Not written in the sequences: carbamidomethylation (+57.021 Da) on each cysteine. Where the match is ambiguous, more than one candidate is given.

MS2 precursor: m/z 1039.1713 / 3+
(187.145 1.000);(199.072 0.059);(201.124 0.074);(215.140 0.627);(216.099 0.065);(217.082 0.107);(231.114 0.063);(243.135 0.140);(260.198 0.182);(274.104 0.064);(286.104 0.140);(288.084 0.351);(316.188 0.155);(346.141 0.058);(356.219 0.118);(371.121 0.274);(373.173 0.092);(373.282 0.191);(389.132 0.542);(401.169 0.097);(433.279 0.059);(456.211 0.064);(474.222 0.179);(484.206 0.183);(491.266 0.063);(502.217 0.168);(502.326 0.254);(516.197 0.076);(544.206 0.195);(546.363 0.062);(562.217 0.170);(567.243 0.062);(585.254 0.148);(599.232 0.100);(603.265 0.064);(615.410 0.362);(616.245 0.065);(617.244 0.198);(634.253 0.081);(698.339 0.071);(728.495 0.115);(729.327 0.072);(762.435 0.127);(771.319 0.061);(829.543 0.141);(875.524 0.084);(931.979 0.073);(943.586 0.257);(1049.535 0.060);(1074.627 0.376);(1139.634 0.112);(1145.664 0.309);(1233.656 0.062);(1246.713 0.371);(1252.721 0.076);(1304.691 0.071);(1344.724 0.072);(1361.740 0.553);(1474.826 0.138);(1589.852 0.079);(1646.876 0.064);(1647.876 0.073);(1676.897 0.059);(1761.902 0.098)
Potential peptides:
1. [-17.0265]-QFSDTASNSQYAGVYNFLTYITDIASKK, high, 90%
Elemental formula: C141H207N33O47
Calculated mass: 3114.4822 Da
Precursor mass error: +3.2 ppm
Explained intensity: 10%
Observed mass: 3114.492 Da
Residues whose order the peaks leave open: Q1-S3, D4-T5, A6-V14, Y15-F17, T19-Y20, T22-D23, A25-K28
Ions assigned: 231.114: a2; 346.141: b3; 433.279: y4; 544.206: b5-H2O; 546.363: y5; 562.217: b5; 762.435: y7; 875.524: y8; 1139.634: y10; 1252.721: y11; 1676.897: y14
Likely co-fragmented peptide: TLTDGDIDTAMNTILELIK [z=2] - 215.140: b2; 260.198: y2; 316.188: b3; 373.282: y3; 502.326: y4; 603.265: b6; 615.410: y5; 728.495: y6; 829.543: y7; 943.586: y8; 1074.627: y9; 1145.664: y10; 1246.713: y11; 1361.740: y12; 1474.826: y13; 1589.852: y14; 1646.876: y15; 1761.902: y16

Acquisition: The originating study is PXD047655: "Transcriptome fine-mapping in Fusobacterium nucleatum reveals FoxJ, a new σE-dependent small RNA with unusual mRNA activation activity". Sample from Fusobacterium nucleatum subsp. nucleatum ATCC 23726. Experimental condition: strain: ATCC 23726; material: cells; genome: NZ_CP028109.1. Protease used: trypsin. Setup: Orbitrap Fusion, HCD.